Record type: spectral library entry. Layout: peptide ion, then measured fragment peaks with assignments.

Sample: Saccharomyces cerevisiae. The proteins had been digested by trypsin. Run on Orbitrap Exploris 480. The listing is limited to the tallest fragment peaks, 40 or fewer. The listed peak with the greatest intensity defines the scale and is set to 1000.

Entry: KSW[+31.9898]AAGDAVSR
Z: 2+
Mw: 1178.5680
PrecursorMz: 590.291
productMz: [115.383, 117.497, 129.102, 201.368, 221.219, 432.258, 434.208, 604.310, 675.343, 746.378, 801.375, 803.400, 964.445, 1051.482, 1156.393]
I: [140, 137, 554, 144, 144, 186, 202, 312, 379, 1000, 199, 156, 207, 753, 155]
annotation: [null, null, null, null, null, "y4", "b3", "y6", "y7", "y8", null, null, "y9", "y10", null]
Estimated confidence: 90%

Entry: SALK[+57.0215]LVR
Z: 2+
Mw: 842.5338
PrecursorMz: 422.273
productMz: [110.071, 120.081, 129.102, 131.081, 136.076, 141.102, 143.118, 145.097, 147.113, 157.134, 158.093, 159.076, 169.097, 169.134, 173.092, 175.119, 186.124, 255.674, 274.188, 282.182, 286.698, 320.729, 343.239, 356.246, 359.975, 378.757, 387.271, 399.762, 497.738, 514.300, 527.362, 547.281, 572.387, 601.331, 648.329, 672.365, 673.401, 685.472, 747.401, 756.510]
I: [68, 131, 245, 620, 133, 87, 97, 79, 73, 85, 63, 366, 180, 77, 115, 538, 250, 71, 207, 145, 163, 122, 562, 76, 62, 287, 699, 298, 58, 75, 148, 117, 950, 88, 156, 181, 63, 1000, 109, 98]
annotation: [null, null, null, "a2", null, null, null, null, null, null, "y1-NH3", "b2", null, null, null, "y1", null, null, "y2", null, "y4++", null, "y5++", null, null, "y6++", "y3", null, null, null, null, null, "y4", null, null, null, null, "y5", null, "y6"]
Estimated confidence: 90%

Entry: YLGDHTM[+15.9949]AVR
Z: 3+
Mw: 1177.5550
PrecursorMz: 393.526
productMz: [110.071, 119.049, 129.102, 136.076, 147.044, 157.061, 174.087, 175.119, 202.082, 249.159, 292.104, 293.172, 310.115, 324.682, 333.688, 345.224, 356.681, 365.687, 375.198, 391.202, 395.205, 410.707, 419.711, 423.199, 428.261, 433.701, 442.707, 451.711, 467.247, 476.254, 488.282, 492.261, 499.256, 508.253, 529.308, 567.253, 585.335, 593.307, 666.369, 673.362]
I: [181, 53, 64, 1000, 37, 33, 68, 128, 28, 192, 38, 117, 61, 74, 95, 38, 67, 118, 85, 29, 29, 122, 150, 58, 70, 32, 84, 181, 45, 144, 83, 37, 79, 109, 174, 34, 183, 116, 36, 52]
annotation: ["Imm-H", null, null, "Imm-Y", null, null, null, "y1", null, "a2", null, null, "int(GDH)", null, "y6-CH4SO++", "y3", "y6-H2O++", "y6++", null, "y7-CH4SO++", null, null, "y8-CH4SO++", "y7++", "y4-CH4SO", null, "y8-H2O++", "y8++", null, "y9-CH4SO++", null, "y4", null, "y9++", "y5-CH4SO", null, null, "y5", "y6-CH4SO", null]
Estimated confidence: 99%

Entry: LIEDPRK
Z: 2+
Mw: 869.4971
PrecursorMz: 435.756
productMz: [110.071, 129.102, 199.180, 215.139, 227.176, 243.135, 254.162, 272.172, 313.664, 379.214, 382.258, 383.240, 400.267, 515.292, 516.242, 626.325, 629.330, 644.336, 757.419]
I: [11, 15, 510, 14, 104, 12, 44, 155, 29, 71, 19, 26, 1000, 38, 22, 21, 12, 301, 122]
annotation: [null, "y1-H2O", "a2", "int(IE-CO)", "b2", "int(IE)", "int(PR)", null, "y5-H2O++", "y6++", "y3-H2O", "y3-NH3", "y3", "y4", null, "y5-H2O", null, "y5", "y6"]
Estimated confidence: 99%